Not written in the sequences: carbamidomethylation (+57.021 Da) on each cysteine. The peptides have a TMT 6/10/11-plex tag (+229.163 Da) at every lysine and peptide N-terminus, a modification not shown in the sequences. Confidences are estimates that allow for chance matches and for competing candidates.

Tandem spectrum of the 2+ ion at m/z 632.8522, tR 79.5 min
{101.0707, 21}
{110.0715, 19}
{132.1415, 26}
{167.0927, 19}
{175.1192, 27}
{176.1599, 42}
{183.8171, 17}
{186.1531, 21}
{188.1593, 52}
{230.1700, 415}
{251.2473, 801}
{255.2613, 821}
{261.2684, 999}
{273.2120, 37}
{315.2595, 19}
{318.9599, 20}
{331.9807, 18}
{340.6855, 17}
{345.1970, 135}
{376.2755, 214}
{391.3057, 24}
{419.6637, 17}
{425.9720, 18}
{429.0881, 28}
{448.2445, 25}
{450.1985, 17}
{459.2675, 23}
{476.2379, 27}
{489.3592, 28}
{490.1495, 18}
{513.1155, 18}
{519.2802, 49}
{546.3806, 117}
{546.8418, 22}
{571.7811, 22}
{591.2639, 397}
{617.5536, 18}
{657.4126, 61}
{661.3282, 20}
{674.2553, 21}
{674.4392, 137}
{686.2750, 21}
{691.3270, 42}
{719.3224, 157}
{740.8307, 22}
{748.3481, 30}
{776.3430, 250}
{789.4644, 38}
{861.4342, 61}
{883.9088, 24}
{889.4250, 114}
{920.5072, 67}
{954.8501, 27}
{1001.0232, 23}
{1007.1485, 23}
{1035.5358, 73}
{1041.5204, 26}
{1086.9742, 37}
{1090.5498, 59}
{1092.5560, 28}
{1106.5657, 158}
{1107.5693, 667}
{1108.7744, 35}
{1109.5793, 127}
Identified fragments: 376.2755: y1+ +K; 489.3592: y2+ +I; 546.3806: y3+ +G; 674.4392: y4+ +Q; 789.4644: y5+ +D; 920.5072: y6+ +M; 345.1970: b1+ +D; 476.2379: b2+ +M; 591.2639: b3+ +D; 719.3224: b4+ +Q; 776.3430: b5+ +G; 889.4250: b6+ +I; 657.4126: y4-NH3+; 448.2445: a2+; 691.3270: a4+; 748.3481: a5+; 861.4342: a6+; 101.0707: imm(Q); 230.1700: whole tag
Sequence: DMDQGIK
Posterior probability: 99%
PTMs: only the fixed ones; Formula: C48[13C]8H95N11[15N]2O17S; Theoretical neutral mass: 1263.6899 Da; Share of listed intensity explained: 34%; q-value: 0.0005; Neutral mass: 1263.690 Da

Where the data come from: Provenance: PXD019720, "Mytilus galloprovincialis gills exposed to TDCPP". Origin (species): Mytilus galloprovincialis. Recorded for this sample: run type: fraction series; material: gills; mixed conditions: control, solvent control (acetone) and TDCPP 10 µg/L at 7 and 28 days; extract: high pH reversed-phase peptide fraction; fraction: fraction 3. The proteins were cleaved with trypsin. Instrument used: LTQ Orbitrap Elite.